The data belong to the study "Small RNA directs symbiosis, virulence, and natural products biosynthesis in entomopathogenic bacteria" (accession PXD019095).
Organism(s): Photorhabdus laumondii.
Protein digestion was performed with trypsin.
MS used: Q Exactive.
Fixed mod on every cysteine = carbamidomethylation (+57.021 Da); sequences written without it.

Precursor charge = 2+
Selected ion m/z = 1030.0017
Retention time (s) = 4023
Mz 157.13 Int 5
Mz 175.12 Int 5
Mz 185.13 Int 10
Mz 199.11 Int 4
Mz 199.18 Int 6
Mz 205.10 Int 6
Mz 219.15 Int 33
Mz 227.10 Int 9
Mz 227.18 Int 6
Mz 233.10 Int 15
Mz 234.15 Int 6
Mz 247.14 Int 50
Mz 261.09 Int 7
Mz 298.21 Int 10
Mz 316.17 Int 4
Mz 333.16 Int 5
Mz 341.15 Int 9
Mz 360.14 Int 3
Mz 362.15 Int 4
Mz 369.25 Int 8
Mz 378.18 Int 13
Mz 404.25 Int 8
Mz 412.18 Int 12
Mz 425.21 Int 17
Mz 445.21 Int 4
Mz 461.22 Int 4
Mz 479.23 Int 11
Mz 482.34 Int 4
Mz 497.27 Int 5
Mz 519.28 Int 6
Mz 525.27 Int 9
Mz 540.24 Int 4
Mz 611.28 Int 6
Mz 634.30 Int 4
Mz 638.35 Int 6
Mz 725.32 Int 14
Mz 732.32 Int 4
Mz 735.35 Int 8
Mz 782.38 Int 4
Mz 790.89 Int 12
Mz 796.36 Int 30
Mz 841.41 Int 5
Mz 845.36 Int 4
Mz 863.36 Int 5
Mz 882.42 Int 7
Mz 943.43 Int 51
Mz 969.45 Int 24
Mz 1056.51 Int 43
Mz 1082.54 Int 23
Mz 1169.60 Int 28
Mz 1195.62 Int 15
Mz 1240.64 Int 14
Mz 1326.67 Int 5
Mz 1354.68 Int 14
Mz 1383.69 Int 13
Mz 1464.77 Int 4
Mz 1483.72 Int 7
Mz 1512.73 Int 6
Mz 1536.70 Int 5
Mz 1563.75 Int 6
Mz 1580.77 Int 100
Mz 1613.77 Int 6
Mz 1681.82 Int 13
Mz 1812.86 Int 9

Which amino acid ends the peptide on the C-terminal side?
The residue is arginine (R).

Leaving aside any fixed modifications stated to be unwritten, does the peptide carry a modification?
No, none to report.

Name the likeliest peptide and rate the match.
FVMTPENALLFANADSYR
Assignment confidence: confident

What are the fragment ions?
175.12 y1; 199.11 int TP; 199.18 int LL-CO; 205.10 int MT-CO; 219.15 a2; 227.10 int PE; 227.18 int LL; 233.10 int MT; 247.14 b2; 298.21 int ALL; 341.15 int PEN; 378.18 b3; 412.18 int PENA; 425.21 y3; 461.22 b4-H2O; 479.23 b4; 525.27 int PENAL; 540.24 y4; 611.28 y5; 638.35 int PENALL; 725.32 y6; 782.38 y14-NH3++; 790.89 y14++; 796.36 y7; 841.41 y15++; 943.43 y8; 1056.51 y9; 1169.60 y10; 1240.64 y11; 1354.68 y12; 1483.72 y13; 1563.75 y14-NH3; 1580.77 y14; 1681.82 y15; 1812.86 y16
Looks chimeric with: ALMETEGMIISFTDDGISK, charge 2, m/z 1029.50; its peaks: 185.13 b2; 234.15 y2; 316.17 b3; 404.25 y4; 445.21 b4; 519.28 y5; 634.30 y6; 732.32 b7; 735.35 y7; 863.36 b8; 882.42 y8; 969.45 y9; 1082.54 y10; 1195.62 y11; 1326.67 y12; 1383.69 y13; 1512.73 y14; 1613.77 y15